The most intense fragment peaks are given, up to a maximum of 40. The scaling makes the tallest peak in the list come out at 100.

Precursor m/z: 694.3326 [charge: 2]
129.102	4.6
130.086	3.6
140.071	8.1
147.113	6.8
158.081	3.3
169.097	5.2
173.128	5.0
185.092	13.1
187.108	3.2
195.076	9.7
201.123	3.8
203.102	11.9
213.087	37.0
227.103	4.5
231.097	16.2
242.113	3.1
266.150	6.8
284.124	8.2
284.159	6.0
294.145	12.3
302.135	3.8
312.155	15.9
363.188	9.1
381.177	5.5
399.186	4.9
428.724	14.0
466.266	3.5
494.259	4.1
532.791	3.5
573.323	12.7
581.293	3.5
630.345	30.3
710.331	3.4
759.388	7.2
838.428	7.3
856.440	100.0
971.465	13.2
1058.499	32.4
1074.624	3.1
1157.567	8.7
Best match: ETVSDPEGPLSEK, 0.99
Modifications: none
Formula: C58H94N14O25
Theoretical neutral mass: 1386.6515 Da
Matched intensity: 83%
Bonds covered: 9 of 12
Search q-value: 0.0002
From protein: Uncharacterized protein (AXG93_163s1270, A0A176VCA7)
Protein positions: 599-611
Taxon: Marchantia polymorpha
Termini: one end was not made by the enzyme
Order taken from the database: E1-T2, P9-L10, S11-E12
Peaks accounted for:
129.102: y1-H2O
130.086: y1-NH3
147.113: y1
169.097: int(VS-H2O)
173.128: int(TV-CO)
187.108: int(VS)
201.123: int(TV)
203.102: a2
213.087: b2-H2O
227.103: int(PE)
231.097: b2
284.124: int(PEG)
302.135: int(VSD)
312.155: b3-H2O
363.188: y3
381.177: int(PEGP)
399.186: b4-H2O
428.724: y8++
494.259: int(PEGPL)
573.323: y5
581.293: int(PEGPLS)
630.345: y6
759.388: y7
838.428: y8-H2O
856.440: y8
971.465: y9
1058.499: y10
1157.567: y11

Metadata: Species: Marchantia polymorpha. Cleaved with trypsin. Acquisition details: instrument Orbitrap Exploris 480, fragmentation HCD.